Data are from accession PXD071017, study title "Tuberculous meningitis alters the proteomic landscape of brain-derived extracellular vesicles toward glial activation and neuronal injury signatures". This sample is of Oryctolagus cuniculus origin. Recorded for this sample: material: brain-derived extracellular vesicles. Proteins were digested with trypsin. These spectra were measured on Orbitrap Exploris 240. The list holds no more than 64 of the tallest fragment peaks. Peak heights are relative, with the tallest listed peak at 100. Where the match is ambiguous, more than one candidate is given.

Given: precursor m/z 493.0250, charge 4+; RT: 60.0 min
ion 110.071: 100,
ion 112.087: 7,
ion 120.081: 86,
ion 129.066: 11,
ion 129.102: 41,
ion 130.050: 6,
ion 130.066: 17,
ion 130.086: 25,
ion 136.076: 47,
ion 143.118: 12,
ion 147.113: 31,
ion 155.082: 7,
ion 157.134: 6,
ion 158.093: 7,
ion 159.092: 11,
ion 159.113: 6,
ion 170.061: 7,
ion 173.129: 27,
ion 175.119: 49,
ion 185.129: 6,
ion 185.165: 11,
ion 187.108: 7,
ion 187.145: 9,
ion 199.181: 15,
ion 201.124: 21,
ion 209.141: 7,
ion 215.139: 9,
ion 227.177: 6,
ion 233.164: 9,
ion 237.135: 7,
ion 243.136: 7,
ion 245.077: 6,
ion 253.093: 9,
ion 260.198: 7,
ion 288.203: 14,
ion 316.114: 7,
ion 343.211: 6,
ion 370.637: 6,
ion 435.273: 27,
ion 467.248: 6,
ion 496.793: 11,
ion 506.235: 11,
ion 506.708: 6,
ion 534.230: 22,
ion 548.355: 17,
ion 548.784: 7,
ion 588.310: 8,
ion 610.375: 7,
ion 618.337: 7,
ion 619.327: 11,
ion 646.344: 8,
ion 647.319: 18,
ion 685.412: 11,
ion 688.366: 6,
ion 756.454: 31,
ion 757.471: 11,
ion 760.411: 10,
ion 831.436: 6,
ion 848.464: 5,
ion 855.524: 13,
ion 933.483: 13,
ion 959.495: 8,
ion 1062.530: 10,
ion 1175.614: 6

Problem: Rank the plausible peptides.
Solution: EGIDHLLAQHVAHLFIR [near certain]

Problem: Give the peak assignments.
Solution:
y1 175.12
y2 288.20
y3 435.27
y4 548.36
y5 685.41
y5++ 343.21
y6 756.45
y7 855.52
y8++ 496.79
y1-NH3 158.09
b5-H2O 534.23
b6-H2O 647.32
b8-H2O 831.44
b9-H2O 959.50
b10-H2O++ 548.78
internal LA-CO 157.13
internal LA 185.13
internal LL-CO 199.18
internal HV-CO 209.14
internal LL 227.18
internal HV 237.14
internal DH 253.09
immonium H 110.07
immonium R-NH3 112.09
immonium F 120.08

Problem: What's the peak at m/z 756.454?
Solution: That peak, m/z 756.454, is y6: the last 6 residues (AHLFIR), charge 1+.

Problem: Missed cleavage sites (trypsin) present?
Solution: Zero missed sites.

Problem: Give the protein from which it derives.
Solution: Glutamate--cysteine ligase (GCLC, A0A5F9DDZ2), residues 388 to 404.